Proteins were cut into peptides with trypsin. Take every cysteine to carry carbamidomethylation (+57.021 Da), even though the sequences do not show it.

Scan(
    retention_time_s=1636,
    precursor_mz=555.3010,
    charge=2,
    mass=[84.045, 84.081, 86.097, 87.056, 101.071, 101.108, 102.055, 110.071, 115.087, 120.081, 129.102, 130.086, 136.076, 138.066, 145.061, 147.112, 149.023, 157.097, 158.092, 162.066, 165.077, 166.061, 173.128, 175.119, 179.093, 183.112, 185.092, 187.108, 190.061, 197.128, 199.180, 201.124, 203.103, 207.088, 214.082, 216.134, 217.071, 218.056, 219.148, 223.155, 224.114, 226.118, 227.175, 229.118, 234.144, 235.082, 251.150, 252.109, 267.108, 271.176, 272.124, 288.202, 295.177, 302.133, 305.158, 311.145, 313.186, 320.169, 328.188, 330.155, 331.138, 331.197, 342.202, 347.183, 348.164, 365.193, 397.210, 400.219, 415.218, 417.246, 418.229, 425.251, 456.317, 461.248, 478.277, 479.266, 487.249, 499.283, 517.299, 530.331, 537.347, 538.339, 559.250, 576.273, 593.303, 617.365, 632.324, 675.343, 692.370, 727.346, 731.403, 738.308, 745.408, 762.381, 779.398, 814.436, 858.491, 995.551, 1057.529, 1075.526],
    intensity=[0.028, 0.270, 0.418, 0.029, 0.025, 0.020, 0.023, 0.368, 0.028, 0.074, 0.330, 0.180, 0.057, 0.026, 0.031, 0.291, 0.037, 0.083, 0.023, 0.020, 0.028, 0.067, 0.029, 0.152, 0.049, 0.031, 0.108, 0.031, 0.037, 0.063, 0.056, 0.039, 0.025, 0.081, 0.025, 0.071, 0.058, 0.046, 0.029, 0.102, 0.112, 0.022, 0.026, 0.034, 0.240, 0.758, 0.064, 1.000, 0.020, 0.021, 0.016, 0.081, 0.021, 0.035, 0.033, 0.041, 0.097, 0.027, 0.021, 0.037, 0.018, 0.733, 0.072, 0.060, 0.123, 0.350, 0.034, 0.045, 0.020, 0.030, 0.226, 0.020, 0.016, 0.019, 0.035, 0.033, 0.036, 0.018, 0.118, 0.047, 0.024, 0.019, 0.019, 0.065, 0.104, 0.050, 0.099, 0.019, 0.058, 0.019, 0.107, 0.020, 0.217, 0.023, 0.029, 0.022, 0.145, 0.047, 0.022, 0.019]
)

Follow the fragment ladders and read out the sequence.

The precursor has m/z 555.3010 and charge 2+, which gives a neutral mass of 1108.587 Da.

Start at 19.018 (water plus a proton) and follow the y series from the C-terminus:
y1 147.112: +128.094 = K
y2 234.144: +87.032 = S
y3 331.197: +97.053 = P
y4 418.229: +87.032 = S
y5 517.299: +99.070 = V
y6 632.324: +115.025 = D
y7 745.408: +113.084 = L/I
y8 858.491: +113.083 = L/I
y9 995.551: +137.060 = H
What remains between the final y ion and the whole peptide (MH+)? 114.04 = N

b ladder from the N-terminus, baseline proton = 1.007:
b2 252.109: +251.102 = perhaps H + N (order unknown)
b3 365.193: +113.084 = L/I
b4 478.277: +113.084 = L/I
b5 593.303: +115.026 = D
b6 692.370: +99.067 = V
b7 779.398: +87.028 = S
From the final b ion to the full peptide (MH+, water subtracted): 312.19 = a mass that would fit R + R

The peptide that matches is NHIIDVSPSK, with a calculated mass of 1108.588 Da. The mass differences alone cannot distinguish L from I.

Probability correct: 99%
Fragment ions:
* 84.081 = Imm-K-NH3
* 86.097 = Imm-L/I
* 87.056 = a1
* 101.108 = Imm-K
* 110.071 = Imm-H
* 129.102 = y1-H2O
* 130.086 = y1-NH3
* 147.112 = y1
* 157.097 = internal SP-CO
* 185.092 = internal SP
* 187.108 = internal VS
* 199.180 = internal II-CO
* 201.124 = internal ID-CO
* 216.134 = y2-H2O
* 223.155 = internal HI-CO
* 224.114 = a2
* 227.175 = internal II
* 229.118 = internal ID
* 234.144 = y2
* 235.082 = b2-NH3
* 251.150 = internal HI
* 252.109 = b2
* 272.124 = internal SPS
* 302.133 = internal DVS
* 313.186 = y3-H2O
* 328.188 = internal IDV
* 331.197 = y3
* 342.202 = internal IID
* 347.183 = b3-H2O
* 348.164 = b3-NH3
* 365.193 = b3
* 400.219 = y4-H2O
* 415.218 = internal IDVS
* 418.229 = y4
* 461.248 = b4-NH3
* 478.277 = b4
* 499.283 = y5-H2O
* 517.299 = y5
* 576.273 = b5-NH3
* 593.303 = b5
* 632.324 = y6
* 675.343 = b6-NH3
* 692.370 = b6
* 745.408 = y7
* 762.381 = b7-NH3
* 779.398 = b7
* 858.491 = y8
* 995.551 = y9
Likely also present: SGSM(ox)NSIELR (2+), giving b2 145.061, y1 175.119, y2 288.202, y3 417.246, y4 530.331, y5 617.365, y6 731.403